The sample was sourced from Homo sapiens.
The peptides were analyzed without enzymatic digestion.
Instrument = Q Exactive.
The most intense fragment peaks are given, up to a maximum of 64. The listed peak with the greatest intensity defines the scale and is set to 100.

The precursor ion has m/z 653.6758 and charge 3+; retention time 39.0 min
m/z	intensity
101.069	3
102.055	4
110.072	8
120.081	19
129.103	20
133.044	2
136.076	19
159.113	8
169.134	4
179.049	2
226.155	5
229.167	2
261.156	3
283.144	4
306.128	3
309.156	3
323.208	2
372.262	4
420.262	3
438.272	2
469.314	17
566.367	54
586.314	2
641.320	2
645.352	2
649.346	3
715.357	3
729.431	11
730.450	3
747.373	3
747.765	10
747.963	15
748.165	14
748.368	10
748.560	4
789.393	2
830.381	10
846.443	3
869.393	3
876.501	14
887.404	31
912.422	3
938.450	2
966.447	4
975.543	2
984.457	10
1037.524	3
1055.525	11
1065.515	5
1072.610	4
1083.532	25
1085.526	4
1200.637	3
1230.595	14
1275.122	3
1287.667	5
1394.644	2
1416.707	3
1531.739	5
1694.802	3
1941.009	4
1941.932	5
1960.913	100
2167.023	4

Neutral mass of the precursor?
Using (m/z − 1.00728) × 3, the mass is 1958.006 Da.

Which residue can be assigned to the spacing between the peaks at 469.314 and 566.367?
The residue mass of proline (P) is 97.053, which matches the gap of 97.053.

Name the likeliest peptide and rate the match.
GLRVC(cam)EDGPVFYPPPKK [near certain, 99%]

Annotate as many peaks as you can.
102.055,Imm-E
120.081,Imm-F
129.103,y1-H2O
133.044,Imm-C(cam)
136.076,Imm-Y
226.155,int(PK)
323.208,int(PPK)
372.262,y3
420.262,int(PPPK)
469.314,y4
566.367,y5
586.314,b5
715.357,b6
729.431,y6
830.381,b7
869.393,b8-H2O
876.501,y7
887.404,b8
966.447,b9-H2O
984.457,b9
1055.525,a10
1065.515,b10-H2O
1083.532,b10
1230.595,b11

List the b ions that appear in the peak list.
b5, b6, b7, b8, b9, b10 and b11.

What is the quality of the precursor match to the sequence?
The calculated m/z comes out at 653.6767, for an error of -1.4 ppm.

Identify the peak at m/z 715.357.
The signal at m/z 715.357 corresponds to b6, namely the first 6 residues (GLRVCE), charge 1+.